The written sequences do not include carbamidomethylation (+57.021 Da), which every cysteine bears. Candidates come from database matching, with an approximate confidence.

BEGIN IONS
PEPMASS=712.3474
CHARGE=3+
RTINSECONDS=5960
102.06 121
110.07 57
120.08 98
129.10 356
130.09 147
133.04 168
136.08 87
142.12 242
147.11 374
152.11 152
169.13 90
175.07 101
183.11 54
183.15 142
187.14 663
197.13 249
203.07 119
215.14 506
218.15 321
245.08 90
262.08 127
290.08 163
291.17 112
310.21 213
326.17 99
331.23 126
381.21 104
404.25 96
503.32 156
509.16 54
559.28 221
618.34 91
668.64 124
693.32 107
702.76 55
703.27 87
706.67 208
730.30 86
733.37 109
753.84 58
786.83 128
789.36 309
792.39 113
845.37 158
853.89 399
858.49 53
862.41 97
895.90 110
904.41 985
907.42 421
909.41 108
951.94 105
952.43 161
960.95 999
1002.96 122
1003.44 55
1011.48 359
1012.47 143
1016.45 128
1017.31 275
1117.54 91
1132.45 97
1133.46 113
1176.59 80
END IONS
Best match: LTLTEAREACQEDDATIAK [0.99]
Chemical formula: C87H147N25O35S | Error: -0.4 ppm | Protein: Hyaluronan and proteoglycan link protein 3 (HAPLN3, Q96S86) | Position in protein: 277-295 | Neutral mass: 2134.020 Da | Order not shown by the fragments: R7-Q11, A15-T16
Fragment assignments: 102.06 is immonium E, 129.10 is y1-H2O, 130.09 is y1-NH3, 133.04 is immonium C(cam), 147.11 is y1, 187.14 is a2, 197.13 is b2-H2O, 215.14 is b2, 218.15 is y2, 245.08 is internal ED, 310.21 is b3-H2O, 331.23 is y3, 503.32 is y5, 618.34 is y6, 693.32 is b12-NH3 2+, 706.67 is precursor-NH3 3+, 733.37 is y7, 753.84 is y13 2+, 789.36 is y14 2+, 845.37 is y15-NH3 2+, 853.89 is y15 2+, 862.41 is y8, 895.90 is y16-NH3 2+, 904.41 is y16 2+, 951.94 is y17-H2O 2+, 952.43 is y17-NH3 2+, 960.95 is y17 2+, 1002.96 is y18-NH3 2+, 1011.48 is y18 2+

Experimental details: The analysed material came from Homo sapiens. Sample conditions: material: colorectal tissue, microdissected cells (FFPE); clinical group: cancer. The proteins underwent trypsin digestion. Fragmentation used: HCD.